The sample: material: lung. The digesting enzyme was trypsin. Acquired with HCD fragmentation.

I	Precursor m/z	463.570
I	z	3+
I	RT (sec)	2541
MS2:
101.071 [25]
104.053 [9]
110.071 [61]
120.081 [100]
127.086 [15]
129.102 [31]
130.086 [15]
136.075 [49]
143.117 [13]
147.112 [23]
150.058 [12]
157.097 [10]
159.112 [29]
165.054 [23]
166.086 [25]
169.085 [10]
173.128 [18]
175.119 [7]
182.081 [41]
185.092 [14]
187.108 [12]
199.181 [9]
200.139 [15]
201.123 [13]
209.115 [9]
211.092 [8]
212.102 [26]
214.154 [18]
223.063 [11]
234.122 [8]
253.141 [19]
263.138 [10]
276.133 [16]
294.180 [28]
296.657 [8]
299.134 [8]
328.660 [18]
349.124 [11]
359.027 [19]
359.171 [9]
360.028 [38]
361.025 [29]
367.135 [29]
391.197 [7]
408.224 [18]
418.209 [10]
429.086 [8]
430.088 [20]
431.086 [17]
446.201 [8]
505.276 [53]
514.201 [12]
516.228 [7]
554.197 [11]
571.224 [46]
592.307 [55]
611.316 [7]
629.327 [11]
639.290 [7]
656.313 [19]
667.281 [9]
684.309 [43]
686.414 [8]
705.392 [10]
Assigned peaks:
147.112: y1
294.180: y2
408.224: y3
505.276: y4
253.141: y4^2
592.307: y5
296.657: y5^2
705.392: y6
367.135: b3
514.201: b4
571.224: b5
684.309: b6
129.102: y1-18
130.086: y1-17
391.197: y3-17
349.124: b3-18
554.197: b5-17
667.281: b6-17
656.313: a6
157.097: int SP-28
173.128: int IS-28
185.092: int SP
201.123: int IS
212.102: int PN
299.134: int SPN
359.171: int PNF
446.201: int SPNF
110.071: imm(H)
120.081: imm(F)
Interpretation: DNHFGLISPNFK
Assignment confidence: 99%
Next best: none in contention
Elemental formula: C64H93N17O18; Calculated mass: 1387.6884 Da; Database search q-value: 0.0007; Termini: one end was not made by the enzyme; Order not shown by the fragments: D1-H3